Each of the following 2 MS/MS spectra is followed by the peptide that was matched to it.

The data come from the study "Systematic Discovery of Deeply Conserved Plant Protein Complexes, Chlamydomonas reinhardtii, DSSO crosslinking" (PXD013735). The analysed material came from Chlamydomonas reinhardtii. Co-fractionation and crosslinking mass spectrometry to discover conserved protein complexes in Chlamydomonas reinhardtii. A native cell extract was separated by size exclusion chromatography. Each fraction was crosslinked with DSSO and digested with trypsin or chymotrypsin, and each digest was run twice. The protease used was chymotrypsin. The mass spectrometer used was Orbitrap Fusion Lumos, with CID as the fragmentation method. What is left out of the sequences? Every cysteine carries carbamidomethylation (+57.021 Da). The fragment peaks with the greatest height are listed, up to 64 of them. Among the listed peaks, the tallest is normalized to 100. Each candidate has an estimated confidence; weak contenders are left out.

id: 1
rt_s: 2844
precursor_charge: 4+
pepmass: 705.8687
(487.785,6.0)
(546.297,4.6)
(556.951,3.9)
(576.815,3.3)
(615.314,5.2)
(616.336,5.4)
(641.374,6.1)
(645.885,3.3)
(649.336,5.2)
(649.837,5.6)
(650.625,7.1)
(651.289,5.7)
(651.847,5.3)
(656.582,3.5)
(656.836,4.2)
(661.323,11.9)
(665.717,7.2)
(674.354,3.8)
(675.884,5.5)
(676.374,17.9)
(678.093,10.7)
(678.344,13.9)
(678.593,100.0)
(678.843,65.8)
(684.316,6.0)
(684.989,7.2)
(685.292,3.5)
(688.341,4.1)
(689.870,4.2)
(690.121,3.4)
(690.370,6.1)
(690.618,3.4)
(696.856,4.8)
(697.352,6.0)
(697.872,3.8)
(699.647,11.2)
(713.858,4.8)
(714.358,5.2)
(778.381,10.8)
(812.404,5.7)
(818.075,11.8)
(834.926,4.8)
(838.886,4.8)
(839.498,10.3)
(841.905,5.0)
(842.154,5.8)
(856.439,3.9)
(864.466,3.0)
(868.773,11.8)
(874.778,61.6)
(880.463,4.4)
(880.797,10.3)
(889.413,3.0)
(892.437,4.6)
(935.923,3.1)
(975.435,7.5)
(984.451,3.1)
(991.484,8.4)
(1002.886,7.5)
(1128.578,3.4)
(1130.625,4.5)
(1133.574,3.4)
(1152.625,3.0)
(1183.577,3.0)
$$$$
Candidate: VVGLGDKVAPTDIEEGM[+15.9949]RVGVDRTKY
ID confidence: fairly confident
Explained intensity: 32% | Backbone bonds with an ion: 9 of 25 | Organism: Chlamydomonas reinhardtii | Residues whose order the peaks leave open: G3-L4, G5-A9, P10-T11, G16-K25
Matched peaks:
556.951	y_14+++
576.815	b_12++
649.336	y_11++
649.837	y_11++ 13C
661.323	y_17+++
689.870	prec-CH4SO++++
690.121	prec-CH4SO++++ 13C
690.370	prec-CH4SO++++ 13C2
690.618	prec-CH4SO++++ 13C3
713.858	y_12++
714.358	y_12++ 13C
778.381	y_13++
818.075	y_22+++
834.926	y_14++
839.498	b_9
874.778	y_24+++
880.463	b_25+++
880.797	b_25+++ 13C
892.437	y_15++
991.484	y_17++
1152.625	b_12

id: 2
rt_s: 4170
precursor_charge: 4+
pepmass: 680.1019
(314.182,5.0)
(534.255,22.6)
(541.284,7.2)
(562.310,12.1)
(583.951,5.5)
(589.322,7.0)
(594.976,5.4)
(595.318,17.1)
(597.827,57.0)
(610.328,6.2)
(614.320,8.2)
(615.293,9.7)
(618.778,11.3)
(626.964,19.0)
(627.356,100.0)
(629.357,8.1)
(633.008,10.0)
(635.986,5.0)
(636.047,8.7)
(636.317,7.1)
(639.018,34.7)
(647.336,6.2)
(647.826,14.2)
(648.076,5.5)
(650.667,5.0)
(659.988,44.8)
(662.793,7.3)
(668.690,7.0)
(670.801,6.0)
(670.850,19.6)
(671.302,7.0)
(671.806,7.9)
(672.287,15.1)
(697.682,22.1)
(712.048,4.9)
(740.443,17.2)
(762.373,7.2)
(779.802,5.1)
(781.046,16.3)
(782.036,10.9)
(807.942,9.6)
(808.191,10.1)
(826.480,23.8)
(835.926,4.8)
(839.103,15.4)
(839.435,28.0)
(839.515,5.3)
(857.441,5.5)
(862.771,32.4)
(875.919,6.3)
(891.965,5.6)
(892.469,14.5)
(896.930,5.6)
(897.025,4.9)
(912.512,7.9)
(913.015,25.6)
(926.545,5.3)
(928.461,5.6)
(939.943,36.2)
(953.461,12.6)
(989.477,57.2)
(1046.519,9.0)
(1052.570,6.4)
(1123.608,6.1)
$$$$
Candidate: MAAQDQPHERLVFPEEVLPRGNAL
ID confidence: fairly confident
Explained intensity: 44% | Backbone bonds with an ion: 6 of 23 | Organism: Chlamydomonas reinhardtii | Residues whose order the peaks leave open: M1-F13, P14-E15, P19-A23
Matched peaks:
314.182	y_6++
583.951	b_15+++
597.827	y_11++
610.328	y_6-NH3
626.964	b_16+++
627.356	y_6
659.988	b_17+++
697.682	b_18+++
740.443	y_7
762.373	b_13++
839.515	y_8
862.771	b_23+++
939.943	b_16++
989.477	b_17++